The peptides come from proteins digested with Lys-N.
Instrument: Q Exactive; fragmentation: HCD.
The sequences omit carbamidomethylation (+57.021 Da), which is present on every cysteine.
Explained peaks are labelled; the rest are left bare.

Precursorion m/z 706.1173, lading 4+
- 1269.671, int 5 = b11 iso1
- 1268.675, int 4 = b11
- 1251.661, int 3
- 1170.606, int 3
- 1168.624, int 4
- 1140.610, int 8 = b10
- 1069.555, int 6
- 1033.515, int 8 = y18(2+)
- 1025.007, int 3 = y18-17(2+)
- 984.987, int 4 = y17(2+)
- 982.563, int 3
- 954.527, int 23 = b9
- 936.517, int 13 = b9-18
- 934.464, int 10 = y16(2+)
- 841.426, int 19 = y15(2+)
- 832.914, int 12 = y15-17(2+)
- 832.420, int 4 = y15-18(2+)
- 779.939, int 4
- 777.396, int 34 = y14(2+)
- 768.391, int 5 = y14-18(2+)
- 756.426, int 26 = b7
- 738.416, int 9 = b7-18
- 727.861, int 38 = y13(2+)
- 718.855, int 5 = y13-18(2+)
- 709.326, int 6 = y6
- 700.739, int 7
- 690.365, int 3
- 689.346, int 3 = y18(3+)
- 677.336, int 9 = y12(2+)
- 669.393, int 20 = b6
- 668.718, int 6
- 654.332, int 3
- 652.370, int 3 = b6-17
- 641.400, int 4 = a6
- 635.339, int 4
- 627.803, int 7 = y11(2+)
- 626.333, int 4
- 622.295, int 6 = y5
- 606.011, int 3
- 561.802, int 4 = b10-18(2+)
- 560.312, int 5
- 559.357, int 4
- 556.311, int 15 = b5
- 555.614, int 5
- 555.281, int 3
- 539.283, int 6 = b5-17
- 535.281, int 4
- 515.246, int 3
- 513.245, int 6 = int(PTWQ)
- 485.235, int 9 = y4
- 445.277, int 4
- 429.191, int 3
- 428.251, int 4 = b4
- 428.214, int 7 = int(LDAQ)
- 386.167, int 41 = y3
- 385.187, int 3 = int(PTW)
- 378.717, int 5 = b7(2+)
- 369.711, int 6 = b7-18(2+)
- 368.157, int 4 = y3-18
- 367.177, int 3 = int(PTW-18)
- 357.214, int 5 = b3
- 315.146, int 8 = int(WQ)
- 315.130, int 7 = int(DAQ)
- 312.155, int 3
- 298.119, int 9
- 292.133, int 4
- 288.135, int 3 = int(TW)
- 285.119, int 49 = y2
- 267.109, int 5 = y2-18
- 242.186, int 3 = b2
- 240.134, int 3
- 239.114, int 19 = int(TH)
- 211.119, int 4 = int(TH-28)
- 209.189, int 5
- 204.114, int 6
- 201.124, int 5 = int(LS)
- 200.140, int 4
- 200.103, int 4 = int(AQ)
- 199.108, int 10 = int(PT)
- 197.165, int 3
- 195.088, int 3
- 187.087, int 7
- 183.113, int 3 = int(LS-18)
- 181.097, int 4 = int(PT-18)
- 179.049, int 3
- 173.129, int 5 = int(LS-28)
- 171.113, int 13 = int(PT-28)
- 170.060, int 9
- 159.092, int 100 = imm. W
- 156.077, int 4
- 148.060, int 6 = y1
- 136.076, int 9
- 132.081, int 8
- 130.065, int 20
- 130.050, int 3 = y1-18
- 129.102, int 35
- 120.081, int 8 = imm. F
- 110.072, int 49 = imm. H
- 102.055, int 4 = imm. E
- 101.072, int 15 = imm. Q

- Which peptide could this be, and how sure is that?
  KLDAQLSPTWQVTVGRNFASHVTHE
Assignment confidence: confident, 99%
Alternatives: none

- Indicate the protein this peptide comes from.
  Dynein light chain (A0A1I8FXY0), residues 111 to 135; number of other genes with the same peptide: 2.

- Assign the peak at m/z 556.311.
  The peak at m/z 556.311 is the ion b5, which here means the first 5 residues (KLDAQ), charge 1+.